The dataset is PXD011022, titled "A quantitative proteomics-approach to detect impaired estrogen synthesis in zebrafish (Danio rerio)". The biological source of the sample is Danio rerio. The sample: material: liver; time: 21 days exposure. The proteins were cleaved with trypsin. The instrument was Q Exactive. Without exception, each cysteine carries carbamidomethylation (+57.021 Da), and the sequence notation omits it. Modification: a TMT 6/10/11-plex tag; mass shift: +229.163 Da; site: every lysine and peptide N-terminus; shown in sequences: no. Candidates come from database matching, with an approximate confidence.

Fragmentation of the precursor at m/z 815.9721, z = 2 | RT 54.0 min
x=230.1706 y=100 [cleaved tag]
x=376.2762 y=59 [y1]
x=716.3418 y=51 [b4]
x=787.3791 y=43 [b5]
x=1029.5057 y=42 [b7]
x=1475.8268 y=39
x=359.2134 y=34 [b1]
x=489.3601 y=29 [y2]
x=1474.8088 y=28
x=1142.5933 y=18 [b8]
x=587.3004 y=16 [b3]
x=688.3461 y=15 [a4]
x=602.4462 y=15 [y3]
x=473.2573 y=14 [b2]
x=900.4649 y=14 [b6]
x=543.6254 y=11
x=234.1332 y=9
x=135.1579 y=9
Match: ENNEALELLK
Estimated confidence: near certain, 99%
Competing matches: none close
Molecular formula: C66[13C]8H125N15[15N]2O23 | Mass error: -2.9 ppm | Cleavages seen: 9 of 9 | Species: Danio rerio